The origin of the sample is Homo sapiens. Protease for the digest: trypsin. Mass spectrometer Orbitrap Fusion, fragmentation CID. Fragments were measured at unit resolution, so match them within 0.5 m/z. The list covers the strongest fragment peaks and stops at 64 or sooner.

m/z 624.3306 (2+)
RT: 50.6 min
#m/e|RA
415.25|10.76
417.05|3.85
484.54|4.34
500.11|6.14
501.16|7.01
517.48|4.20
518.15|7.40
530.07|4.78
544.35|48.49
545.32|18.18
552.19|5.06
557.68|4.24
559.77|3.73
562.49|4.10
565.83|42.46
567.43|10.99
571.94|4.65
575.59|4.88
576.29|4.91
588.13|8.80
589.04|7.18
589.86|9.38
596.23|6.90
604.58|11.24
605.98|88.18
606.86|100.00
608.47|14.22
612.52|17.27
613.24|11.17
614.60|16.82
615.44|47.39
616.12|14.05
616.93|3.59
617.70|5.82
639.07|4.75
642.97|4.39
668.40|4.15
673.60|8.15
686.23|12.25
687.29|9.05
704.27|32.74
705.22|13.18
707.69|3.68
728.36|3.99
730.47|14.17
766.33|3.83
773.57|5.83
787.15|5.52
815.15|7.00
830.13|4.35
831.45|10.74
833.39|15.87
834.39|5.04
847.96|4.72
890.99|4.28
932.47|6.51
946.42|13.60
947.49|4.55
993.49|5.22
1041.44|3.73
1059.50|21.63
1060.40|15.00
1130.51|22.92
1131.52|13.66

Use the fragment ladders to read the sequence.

The precursor sits at m/z 624.3306 with charge 2+, so the neutral mass is 1246.647 Da.

The y-ion series, read from the C-terminus, with a start of 19.018 (water plus a proton):
y? 415.25: +396.23 = residues left unassigned
y? 544.35: +129.10 = E
y? 730.47: +186.12 = W
y? 831.45: +100.98 = T
y? 932.47: +101.02 = T
MH+ minus the last y ion: 315.18 = a gap that fits E + W (order open)

b-ion series, N-terminus onward, starting at 1.007 (a proton):
b? 518.15: +517.14 = residues left unassigned
b? 704.27: +186.12 = W
b? 833.39: +129.12 = E
b? 946.42: +113.03 = L/I
b? 1059.50: +113.08 = L/I
b? 1130.51: +71.01 = A
Mass difference, last b ion to MH+ minus H2O: 99.13 = V

Sequence with mass gaps: {315.18}TTWELLAV. Mass does not tell L from I, so L stands for either.

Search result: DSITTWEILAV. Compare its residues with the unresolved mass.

DSI accounts for the 315.18 gap (calc. 315.143).
The peptide's calculated mass is 1246.645 Da.

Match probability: 0.99
Annotation:
| m/z | ion |
|---|---|
| 415.25 | y4 |
| 500.11 | b5-H2O |
| 518.15 | b5 |
| 544.35 | y5 |
| 545.32 | y5 M+1 |
| 615.44 | parent-H2O^2 |
| 686.23 | b6-H2O |
| 704.27 | b6 |
| 705.22 | b6 M+1 |
| 730.47 | y6 |
| 831.45 | y7 |
| 833.39 | b7 |
| 834.39 | b7 M+1 |
| 932.47 | y8 |
| 946.42 | b8 |
| 947.49 | b8 M+1 |
| 1041.44 | b9-H2O |
| 1059.50 | b9 |
| 1060.40 | b9 M+1 |
| 1130.51 | b10 |
| 1131.52 | b10 M+1 |